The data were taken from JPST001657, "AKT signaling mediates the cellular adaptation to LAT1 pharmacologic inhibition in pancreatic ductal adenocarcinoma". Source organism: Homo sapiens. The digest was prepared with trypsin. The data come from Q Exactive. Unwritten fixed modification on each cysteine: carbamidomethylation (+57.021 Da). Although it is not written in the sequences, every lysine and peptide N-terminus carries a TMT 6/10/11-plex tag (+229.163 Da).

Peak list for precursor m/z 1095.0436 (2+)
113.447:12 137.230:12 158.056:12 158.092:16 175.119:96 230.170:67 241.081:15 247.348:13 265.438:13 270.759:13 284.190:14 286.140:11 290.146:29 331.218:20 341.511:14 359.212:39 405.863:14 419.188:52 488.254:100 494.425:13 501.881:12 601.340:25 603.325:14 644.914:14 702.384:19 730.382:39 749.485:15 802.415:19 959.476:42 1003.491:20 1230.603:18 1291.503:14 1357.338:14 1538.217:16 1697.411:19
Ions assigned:
175.119: y1
290.146: y2
419.188: y3
959.476: y8
359.212: b1
488.254: b2
601.340: b3
730.382: b4
1230.603: b9
158.092: y1-NH3
331.218: a1
702.384: a4
230.170: cleaved tag
Candidates, best first: {"EEIEASNIDNVVLDEDR": "confident, 99%"}
Modified residues: only the fixed ones
Molecular formula: C88[13C]4H150N23[15N]O37
Calculated mass: 2188.0698 Da
Intensity explained: 64%
Backbone bonds with an ion: 8 of 16
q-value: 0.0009
Organism: Homo sapiens
Measured neutral mass: 2188.073 Da